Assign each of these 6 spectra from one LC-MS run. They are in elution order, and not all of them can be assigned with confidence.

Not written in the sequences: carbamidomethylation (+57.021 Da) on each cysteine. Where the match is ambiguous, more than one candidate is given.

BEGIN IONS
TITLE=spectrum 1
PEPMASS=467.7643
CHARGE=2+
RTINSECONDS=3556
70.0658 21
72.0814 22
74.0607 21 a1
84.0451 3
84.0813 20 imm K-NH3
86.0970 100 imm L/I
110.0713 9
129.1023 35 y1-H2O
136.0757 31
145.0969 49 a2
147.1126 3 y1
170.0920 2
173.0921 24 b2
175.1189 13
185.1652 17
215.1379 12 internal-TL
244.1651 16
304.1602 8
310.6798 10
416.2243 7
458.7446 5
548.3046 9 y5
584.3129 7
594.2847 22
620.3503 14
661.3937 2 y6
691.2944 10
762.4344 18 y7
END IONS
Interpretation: TATLNSLSK, 0.75

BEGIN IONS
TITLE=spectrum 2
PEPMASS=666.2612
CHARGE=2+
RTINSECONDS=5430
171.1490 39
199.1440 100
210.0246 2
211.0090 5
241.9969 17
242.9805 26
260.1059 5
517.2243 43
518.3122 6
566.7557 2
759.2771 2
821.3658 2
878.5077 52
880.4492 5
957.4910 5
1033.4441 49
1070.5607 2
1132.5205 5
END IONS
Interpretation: no reliable match

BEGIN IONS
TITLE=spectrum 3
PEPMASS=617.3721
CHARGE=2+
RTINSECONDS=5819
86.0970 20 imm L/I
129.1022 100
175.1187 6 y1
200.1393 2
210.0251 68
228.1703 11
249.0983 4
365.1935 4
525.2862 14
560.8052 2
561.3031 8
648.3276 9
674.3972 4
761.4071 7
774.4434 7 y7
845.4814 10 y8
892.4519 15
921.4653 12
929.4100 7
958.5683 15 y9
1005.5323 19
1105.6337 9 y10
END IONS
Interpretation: KFLATQGITVR, 0.95

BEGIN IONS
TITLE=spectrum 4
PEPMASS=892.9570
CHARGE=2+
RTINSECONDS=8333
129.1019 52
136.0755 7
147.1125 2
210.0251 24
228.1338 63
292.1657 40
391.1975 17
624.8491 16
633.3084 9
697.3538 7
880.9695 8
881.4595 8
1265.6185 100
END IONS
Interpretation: no peptide assigned

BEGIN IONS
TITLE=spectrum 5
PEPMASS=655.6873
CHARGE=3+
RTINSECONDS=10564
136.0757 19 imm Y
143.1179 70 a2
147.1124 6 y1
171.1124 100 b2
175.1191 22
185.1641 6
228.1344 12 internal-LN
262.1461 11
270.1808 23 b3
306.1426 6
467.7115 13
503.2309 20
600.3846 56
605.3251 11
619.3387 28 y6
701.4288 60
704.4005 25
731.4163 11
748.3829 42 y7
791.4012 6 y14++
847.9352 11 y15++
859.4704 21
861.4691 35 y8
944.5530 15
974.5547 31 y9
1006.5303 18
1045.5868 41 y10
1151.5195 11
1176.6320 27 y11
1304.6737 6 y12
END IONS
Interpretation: VAVLNYQMALLESDAAKK via the M+1 peak, 0.90

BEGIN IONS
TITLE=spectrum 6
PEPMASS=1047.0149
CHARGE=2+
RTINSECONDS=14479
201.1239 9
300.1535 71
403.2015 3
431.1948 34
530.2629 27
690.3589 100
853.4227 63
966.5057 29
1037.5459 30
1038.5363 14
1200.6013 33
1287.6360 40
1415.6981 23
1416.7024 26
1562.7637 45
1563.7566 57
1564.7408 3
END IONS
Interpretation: unassigned

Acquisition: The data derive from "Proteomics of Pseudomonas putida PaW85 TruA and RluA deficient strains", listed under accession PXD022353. The specimen is from Pseudomonas putida KT2440. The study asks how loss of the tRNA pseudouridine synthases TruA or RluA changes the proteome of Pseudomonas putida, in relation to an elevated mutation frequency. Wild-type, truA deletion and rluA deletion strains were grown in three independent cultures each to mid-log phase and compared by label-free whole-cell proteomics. Conditions of this sample: strain: PaW85 (KT2440 isogenic); material: whole cells; genotype: truA deletion; medium: M9 glucose + casamino acids; time: mid-log phase. Enzyme: trypsin. Measurements were performed with LTQ Orbitrap XL as the instrument.